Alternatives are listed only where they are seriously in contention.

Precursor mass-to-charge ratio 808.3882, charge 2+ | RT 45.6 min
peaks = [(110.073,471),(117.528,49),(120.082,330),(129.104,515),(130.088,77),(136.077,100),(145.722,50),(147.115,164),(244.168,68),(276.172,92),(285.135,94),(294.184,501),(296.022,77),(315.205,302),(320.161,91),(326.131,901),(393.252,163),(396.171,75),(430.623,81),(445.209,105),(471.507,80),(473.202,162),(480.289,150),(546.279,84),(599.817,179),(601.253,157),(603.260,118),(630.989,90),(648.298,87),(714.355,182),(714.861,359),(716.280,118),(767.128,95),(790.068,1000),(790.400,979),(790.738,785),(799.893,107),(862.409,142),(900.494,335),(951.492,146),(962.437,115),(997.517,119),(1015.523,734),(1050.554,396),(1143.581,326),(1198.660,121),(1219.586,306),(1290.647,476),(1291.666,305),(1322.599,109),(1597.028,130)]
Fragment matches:
* 147.115 = y1
* 294.184 = y2
* 393.252 = y3
* 480.289 = y4
* 900.494 = y8
* 1015.523 = y9
* 1143.581 = y10
* 1290.647 = y11
* 714.355 = y12++
* 326.131 = b3
* 473.202 = b4
* 601.253 = b5
* 716.280 = b6
* 1322.599 = b12
* 129.104 = y1-H2O
* 130.088 = y1-NH3
* 276.172 = y2-H2O
* 997.517 = y9-H2O
* 603.260 = b11-H2O++
* 445.209 = a4
* 285.135 = int(HF)
* 110.073 = Imm-H
* 120.082 = Imm-F
* 136.077 = Imm-Y
Proposed peptides:
1) MGHFQDGLSYSVFK - 99%
Calculated mass: 1614.7501 Da
Intensity explained: 51%
Bond coverage: 9 of 13
Protein match: Apoptosis facilitator Bcl-2-like protein 14 (BCL2L14, Q9BZR8)
Organism: Homo sapiens

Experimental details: Material from Homo sapiens was analysed. The experiment used HCD for fragmentation.